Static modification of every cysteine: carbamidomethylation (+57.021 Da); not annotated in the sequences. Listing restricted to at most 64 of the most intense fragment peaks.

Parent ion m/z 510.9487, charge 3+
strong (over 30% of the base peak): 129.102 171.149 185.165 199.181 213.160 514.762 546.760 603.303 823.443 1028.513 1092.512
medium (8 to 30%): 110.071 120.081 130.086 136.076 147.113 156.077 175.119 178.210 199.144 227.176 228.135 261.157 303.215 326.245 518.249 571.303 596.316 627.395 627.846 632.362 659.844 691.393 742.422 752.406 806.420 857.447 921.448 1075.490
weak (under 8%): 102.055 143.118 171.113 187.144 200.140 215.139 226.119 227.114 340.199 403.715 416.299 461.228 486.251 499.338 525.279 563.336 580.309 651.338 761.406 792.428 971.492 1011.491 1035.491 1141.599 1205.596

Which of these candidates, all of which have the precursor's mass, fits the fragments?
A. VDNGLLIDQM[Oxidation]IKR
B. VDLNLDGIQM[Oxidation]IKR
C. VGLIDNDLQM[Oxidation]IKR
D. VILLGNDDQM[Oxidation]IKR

It is D, VILLGNDDQM[Oxidation]IKR.

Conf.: high, 99%
Interpreted peaks:
y1: 175.119
y2: 303.215
y3: 416.299
y4: 563.336
y5: 691.393
y6: 806.420
y6^2: 403.715
y7: 921.448
y7^2: 461.228
y8: 1035.491
y8^2: 518.249
y9: 1092.512
y9^2: 546.760
y10: 1205.596
y10^2: 603.303
y11^2: 659.844
b2: 213.160
b3: 326.245
y3-NH3^2: 200.140
y4-CH4SO: 499.338
y5-CH4SO: 627.395
y6-CH4SO: 742.422
y7-CH4SO: 857.447
y8-CH4SO: 971.492
y8-CH4SO^2: 486.251
y9-CH4SO: 1028.513
y9-NH3: 1075.490
y9-CH4SO^2: 514.762
y10-CH4SO: 1141.599
y10-CH4SO^2: 571.303
y11-CH4SO^2: 627.846
a2: 185.165
int. LG-CO: 143.118
int. LG: 171.113
int. IL-CO: 199.181
int. IL: 227.176